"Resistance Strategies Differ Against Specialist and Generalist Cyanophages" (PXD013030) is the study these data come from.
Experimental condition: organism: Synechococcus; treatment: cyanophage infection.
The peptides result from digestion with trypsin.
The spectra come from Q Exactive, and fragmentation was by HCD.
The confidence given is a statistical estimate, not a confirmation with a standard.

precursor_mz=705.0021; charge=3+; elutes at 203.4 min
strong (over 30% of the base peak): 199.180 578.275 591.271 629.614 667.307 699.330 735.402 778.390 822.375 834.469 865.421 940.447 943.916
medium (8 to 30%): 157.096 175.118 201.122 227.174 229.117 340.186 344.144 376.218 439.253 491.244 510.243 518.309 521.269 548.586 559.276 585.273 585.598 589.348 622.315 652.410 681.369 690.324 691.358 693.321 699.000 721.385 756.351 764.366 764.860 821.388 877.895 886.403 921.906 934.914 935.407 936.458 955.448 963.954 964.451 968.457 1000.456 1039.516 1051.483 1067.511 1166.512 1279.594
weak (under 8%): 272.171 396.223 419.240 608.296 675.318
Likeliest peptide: LIDQDQVPVVFGGWTSASR plus a calcium ion in place of two protons (+37.947 Da), site not determined
Estimated probability: 90%
Runners-up: none close
Neutral mass: 2111.984 Da
Assignments: 175.118 -> y1; 199.180 -> a2; 227.174 -> b2; 521.269 -> y5; 591.271 -> y16+++; 629.614 -> y17+++; 667.307 -> y18+++; 690.324 -> y6-NH3; 699.000 -> precursor-H2O+++; 699.330 -> precursor-NH3+++; 764.366 -> y7; 821.388 -> y8; 822.375 -> y15++; 877.895 -> y16-NH3++; 886.403 -> y16++; 934.914 -> y17-H2O++; 935.407 -> y17-NH3++; 943.916 -> y17++; 968.457 -> y9; 1000.456 -> y18++